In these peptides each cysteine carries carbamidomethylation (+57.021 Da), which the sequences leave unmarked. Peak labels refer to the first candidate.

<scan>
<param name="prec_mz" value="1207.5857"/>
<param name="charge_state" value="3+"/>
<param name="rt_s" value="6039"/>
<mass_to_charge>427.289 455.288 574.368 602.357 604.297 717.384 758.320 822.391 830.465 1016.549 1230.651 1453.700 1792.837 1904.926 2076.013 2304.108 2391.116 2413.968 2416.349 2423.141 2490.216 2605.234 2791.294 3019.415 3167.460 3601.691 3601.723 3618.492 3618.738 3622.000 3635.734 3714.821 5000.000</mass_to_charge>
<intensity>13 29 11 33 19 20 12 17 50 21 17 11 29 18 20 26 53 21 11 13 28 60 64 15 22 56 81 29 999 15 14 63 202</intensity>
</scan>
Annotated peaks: 758.320 is y6, 1904.926 is y16, 2304.108 is y20, 2391.116 is y21, 2490.216 is y22, 2605.234 is y23, 2791.294 is y24, 3019.415 is y26, 455.288 is b4, 602.357 is b5, 717.384 is b6, 830.465 is b7, 1016.549 is b8, 1230.651 is b10
Peptide call: LDIIFDLWDVSNDGLLDQNELAHLISAM[Oxidation]YDR - 0.90
Molecular formula: C161H246N40O53S | Intensity explained: 21% | Backbone bonds with an ion: 10 of 30

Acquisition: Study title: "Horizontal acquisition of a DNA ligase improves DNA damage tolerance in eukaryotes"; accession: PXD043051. Species of origin: Adineta vaga. Sample conditions: material: whole animal soluble protein extract. The proteins underwent trypsin digestion. Instrument = timsTOF Pro.